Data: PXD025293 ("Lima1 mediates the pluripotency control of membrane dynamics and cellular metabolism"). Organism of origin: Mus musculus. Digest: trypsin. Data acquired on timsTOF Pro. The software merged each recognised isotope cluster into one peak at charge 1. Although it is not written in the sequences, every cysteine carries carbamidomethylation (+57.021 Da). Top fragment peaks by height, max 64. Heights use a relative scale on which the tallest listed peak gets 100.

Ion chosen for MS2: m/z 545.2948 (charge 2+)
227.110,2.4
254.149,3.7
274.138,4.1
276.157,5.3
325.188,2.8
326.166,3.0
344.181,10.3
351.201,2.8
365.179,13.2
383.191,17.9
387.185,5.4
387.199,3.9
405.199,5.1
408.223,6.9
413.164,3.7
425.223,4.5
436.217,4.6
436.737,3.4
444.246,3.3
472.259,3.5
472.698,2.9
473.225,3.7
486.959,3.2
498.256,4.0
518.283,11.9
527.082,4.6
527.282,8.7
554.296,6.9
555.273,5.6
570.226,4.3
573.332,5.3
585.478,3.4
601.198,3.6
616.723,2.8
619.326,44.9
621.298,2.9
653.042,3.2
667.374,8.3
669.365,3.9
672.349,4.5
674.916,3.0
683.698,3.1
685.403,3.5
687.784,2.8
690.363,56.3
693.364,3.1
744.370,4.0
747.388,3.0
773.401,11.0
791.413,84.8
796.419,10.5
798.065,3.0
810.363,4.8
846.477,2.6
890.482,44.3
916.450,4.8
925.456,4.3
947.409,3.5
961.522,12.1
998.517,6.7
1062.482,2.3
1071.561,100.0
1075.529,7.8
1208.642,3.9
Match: QAVTATLEEK, 99%
Modified residues: none | Chemical formula: C46H80N12O18 | Share of listed intensity explained: 58% | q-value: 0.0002 | Residues the ladder does not order: E9-K10
Matched peaks:
- 274.138: int(TAT)
- 276.157: y2
- 344.181: int(TLE)
- 383.191: b4-NH3
- 387.185: y3-H2O
- 387.199: y7-H2O^2
- 405.199: y3
- 436.737: y8-H2O^2
- 472.259: y9-H2O^2
- 473.225: int(TLEE)
- 518.283: y4
- 554.296: b6-H2O
- 555.273: b6-NH3
- 619.326: y5
- 667.374: b7-H2O
- 672.349: y6-H2O
- 690.363: y6
- 773.401: y7-H2O
- 791.413: y7
- 796.419: b8-H2O
- 890.482: y8
- 925.456: b9-H2O
- 961.522: y9